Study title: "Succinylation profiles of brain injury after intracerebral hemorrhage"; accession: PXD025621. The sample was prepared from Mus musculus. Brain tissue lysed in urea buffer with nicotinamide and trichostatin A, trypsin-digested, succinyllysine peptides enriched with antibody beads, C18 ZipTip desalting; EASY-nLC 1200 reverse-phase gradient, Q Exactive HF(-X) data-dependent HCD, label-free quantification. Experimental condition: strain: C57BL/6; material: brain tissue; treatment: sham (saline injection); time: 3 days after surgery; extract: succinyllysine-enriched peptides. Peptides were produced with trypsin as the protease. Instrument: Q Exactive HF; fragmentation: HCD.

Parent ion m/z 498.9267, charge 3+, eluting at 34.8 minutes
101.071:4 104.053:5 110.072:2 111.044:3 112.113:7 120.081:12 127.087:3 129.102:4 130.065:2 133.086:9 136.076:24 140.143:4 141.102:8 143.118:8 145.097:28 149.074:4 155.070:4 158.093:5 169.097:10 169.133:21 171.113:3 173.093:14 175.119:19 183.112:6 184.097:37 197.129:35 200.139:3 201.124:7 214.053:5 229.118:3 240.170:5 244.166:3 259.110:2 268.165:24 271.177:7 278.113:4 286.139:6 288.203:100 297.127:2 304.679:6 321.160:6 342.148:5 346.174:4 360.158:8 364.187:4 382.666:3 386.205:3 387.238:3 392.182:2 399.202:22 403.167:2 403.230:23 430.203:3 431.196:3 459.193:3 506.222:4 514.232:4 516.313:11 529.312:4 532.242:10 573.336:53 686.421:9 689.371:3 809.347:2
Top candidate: TAMK[+100.0160]YNLGLDLR (99%)
Formula: C65H107N17O21S; Protein match: Glutamate dehydrogenase 1, mitochondrial (Glud1, P26443); Residues: 524-535; Protein's organism: Mus musculus; Neutral mass: 1493.758 Da; Order not fixed by the main ion series: T1-A2, M3-K4, Y5-N6
Annotated peaks: 104.053: imm(M), 136.076: imm(Y), 143.118: internal-LG-CO, 145.097: a2, 158.093: y1-NH3, 171.113: internal-LG, 173.093: b2, 175.119: y1, 201.124: internal-LD-CO, 229.118: internal-LD, 271.177: y2-NH3, 278.113: internal-YN, 286.139: internal-GLD, 288.203: y2, 360.158: internal-MK[+100.0160], 364.187: internal-K[+100.0160]Y-CO, 386.205: y3-NH3, 392.182: internal-K[+100.0160]Y, 403.230: y3, 431.196: internal-AMK[+100.0160], 506.222: internal-K[+100.0160]YN, 514.232: b4-H2O, 516.313: y4, 532.242: b4, 573.336: y5, 686.421: y6, 809.347: b6